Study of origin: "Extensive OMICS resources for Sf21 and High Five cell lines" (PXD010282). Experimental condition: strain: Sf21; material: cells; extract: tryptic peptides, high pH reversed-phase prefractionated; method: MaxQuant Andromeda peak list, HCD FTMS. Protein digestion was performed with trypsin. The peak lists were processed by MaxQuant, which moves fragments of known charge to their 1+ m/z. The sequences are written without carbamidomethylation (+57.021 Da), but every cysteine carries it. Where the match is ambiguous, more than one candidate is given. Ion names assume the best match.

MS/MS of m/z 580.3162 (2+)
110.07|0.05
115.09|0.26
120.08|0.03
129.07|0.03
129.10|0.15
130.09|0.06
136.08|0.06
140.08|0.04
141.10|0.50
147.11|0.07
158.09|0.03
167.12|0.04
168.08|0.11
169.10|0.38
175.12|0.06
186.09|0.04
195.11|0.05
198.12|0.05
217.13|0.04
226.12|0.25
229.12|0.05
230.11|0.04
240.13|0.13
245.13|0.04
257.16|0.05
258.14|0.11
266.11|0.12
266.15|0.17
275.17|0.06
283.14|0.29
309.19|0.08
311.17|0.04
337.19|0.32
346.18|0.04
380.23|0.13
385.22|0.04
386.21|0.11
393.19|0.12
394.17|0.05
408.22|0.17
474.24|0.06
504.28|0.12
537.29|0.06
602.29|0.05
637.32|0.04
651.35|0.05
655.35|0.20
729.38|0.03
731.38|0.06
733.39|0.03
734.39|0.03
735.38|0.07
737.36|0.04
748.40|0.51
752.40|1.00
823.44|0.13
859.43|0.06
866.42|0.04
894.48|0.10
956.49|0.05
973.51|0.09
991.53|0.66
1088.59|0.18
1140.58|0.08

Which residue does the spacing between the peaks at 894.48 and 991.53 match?
A difference of 97.05 is observed; it matches proline (P), residue mass 97.05.

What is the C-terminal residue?
That is arginine (R).

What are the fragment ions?
175.12 = y1 +R; 655.35 = y7; 752.40 = y8 +P; 823.44 = y9 +A; 894.48 = y10 +A; 991.53 = y11 +P; 1088.59 = y12 +P; 169.10 = b2 +AP; 266.15 = b3 +P; 337.19 = b4 +A; 408.22 = b5 +A; 158.09 = y1-NH3; 734.39 = y8-H2O; 735.38 = y8-NH3; 141.10 = a2; 309.19 = a4; 380.23 = a5; 167.12 = internal PP-CO; 195.11 = internal PP; 240.13 = internal PAA

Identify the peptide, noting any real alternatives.
APPAAPPATPGGR, probability 0.99